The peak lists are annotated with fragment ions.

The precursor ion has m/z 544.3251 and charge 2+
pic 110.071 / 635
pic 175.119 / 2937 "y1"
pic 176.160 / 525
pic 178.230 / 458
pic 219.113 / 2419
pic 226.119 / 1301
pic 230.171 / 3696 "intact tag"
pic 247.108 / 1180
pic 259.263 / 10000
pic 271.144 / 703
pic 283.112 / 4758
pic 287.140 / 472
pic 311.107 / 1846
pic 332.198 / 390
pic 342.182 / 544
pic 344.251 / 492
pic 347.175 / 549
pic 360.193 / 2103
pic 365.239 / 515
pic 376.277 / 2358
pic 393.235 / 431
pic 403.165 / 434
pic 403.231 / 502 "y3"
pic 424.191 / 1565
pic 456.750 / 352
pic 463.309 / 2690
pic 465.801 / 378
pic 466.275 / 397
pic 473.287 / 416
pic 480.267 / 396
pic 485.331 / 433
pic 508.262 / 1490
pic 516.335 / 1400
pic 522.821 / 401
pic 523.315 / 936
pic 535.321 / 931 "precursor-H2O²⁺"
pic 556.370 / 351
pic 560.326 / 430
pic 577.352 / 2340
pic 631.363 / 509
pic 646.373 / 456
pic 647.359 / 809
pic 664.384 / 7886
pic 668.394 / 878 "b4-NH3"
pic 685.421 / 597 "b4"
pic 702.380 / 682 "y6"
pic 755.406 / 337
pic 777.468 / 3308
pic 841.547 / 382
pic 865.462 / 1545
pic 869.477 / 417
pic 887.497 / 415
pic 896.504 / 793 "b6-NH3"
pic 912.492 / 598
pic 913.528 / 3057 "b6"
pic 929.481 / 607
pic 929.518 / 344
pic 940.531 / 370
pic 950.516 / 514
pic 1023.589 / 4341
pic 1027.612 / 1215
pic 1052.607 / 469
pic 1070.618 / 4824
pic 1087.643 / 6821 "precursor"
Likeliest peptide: [TMT6plex]-RVAELDR (high)
Precursor mass error: +0.7 ppm
Matched intensity: 22%
Bond coverage: 3 of 6
Organism: Bacillus subtilis
Measured neutral mass: 1086.636 Da
Residues whose order the peaks leave open: V2-E4, L5-D6

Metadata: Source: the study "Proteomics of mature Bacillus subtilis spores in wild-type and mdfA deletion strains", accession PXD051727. Biological source: Bacillus subtilis PY79. Recorded for this sample: strain: PY79; material: mature spores; extract: high pH reversed-phase peptide fraction; fraction: 2. Protease: trypsin. Mass spectrometer: Orbitrap Fusion.